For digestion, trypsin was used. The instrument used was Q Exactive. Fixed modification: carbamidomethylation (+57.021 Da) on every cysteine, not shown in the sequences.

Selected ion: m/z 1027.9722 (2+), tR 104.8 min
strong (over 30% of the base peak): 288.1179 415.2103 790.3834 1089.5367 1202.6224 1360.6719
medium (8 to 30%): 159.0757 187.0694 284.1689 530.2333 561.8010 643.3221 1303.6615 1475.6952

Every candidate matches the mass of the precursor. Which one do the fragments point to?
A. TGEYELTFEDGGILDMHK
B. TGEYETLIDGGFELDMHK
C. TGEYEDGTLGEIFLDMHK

C. Count the b and y ions that match: 7 for A, 7 for B and 12 for C.

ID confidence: 99%
Identified fragments:
159.0757 b2
187.0694 GE internal
284.1689 y2
288.1179 b3
415.2103 y3
530.2333 y4
643.3221 y5
790.3834 y6
1089.5367 y9
1202.6224 y10
1303.6615 y11
1360.6719 y12
1475.6952 y13